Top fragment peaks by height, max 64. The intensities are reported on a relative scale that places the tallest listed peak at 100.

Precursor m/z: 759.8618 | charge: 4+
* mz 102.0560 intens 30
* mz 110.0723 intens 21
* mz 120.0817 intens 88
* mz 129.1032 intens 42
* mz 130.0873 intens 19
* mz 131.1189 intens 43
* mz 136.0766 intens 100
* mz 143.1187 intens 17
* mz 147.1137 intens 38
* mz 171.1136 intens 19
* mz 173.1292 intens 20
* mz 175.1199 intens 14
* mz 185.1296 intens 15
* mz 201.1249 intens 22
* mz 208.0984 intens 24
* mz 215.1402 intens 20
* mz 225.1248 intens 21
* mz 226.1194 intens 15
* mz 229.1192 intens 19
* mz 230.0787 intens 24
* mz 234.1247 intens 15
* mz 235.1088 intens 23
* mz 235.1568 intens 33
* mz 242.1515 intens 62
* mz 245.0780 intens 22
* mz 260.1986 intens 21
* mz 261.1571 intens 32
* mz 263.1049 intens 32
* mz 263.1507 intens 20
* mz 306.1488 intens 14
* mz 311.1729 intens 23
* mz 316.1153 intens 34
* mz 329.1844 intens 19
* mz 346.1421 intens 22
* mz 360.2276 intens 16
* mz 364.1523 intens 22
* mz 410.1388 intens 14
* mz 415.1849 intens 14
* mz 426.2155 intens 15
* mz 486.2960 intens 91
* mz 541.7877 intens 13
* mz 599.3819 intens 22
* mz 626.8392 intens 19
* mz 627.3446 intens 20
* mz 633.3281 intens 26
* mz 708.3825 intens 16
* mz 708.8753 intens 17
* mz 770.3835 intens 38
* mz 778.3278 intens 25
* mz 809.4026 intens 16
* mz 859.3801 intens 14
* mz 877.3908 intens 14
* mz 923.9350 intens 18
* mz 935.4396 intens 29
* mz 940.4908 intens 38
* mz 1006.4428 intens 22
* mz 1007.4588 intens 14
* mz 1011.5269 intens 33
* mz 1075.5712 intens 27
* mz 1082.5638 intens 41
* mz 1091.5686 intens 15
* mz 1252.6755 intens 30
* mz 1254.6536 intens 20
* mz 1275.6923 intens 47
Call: FDTVDEAVELANDSDYGLAAGIHSADVNK [99%]
Mods: none | Share of listed intensity explained: 61% | Protein match: Aldehyde dehydrogenase (NAD(P)(+)) (ALD5, A0A1D8PGT5) | Position in protein: 410-438
Peak annotations:
- Imm-E, 102.0560
- Imm-H, 110.0723
- Imm-F, 120.0817
- y1-18, 129.1032
- y1-17, 130.0873
- Imm-Y, 136.0766
- int(AV-28), 143.1187
- y1, 147.1137
- int(AV), 171.1136
- int(TV-28), 173.1292
- int(LA), 185.1296
- int(TV), 201.1249
- int(VE), 229.1192
- int(ND), 230.0787
- a2, 235.1088
- int(DE), 245.0780
- y2, 261.1571
- b2, 263.1049
- int(DEA), 316.1153
- b3-18, 346.1421
- y3, 360.2276
- b3, 364.1523
- int(VDEA), 415.1849
- y11^2+, 541.7877
- y13^2+, 626.8392
- y13^2+ 13C, 627.3446
- y6, 633.3281
- y7, 770.3835
- b7, 778.3278
- y16^2+, 809.4026
- b8-18, 859.3801
- b8, 877.3908
- y18^2+, 923.9350
- y9, 940.4908
- b9, 1006.4428
- y10, 1011.5269
- y11, 1082.5638
- y13, 1252.6755
Probably co-isolated: IQSIDDFVLPELK (2+, m/z 758.92): b2 242.1515, y2 260.1986, b3 329.1844, y4 486.2960, y5 599.3819, y9 1075.5712, y11 1275.6923

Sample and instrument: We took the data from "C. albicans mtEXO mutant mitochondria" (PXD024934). Origin (species): Candida albicans. Experimental condition: material: isolated mitochondria; extract: FASP trypsin digest. Enzymatic digestion was performed using trypsin. Fragmentation was carried out by HCD, with LTQ Orbitrap Elite as the instrument.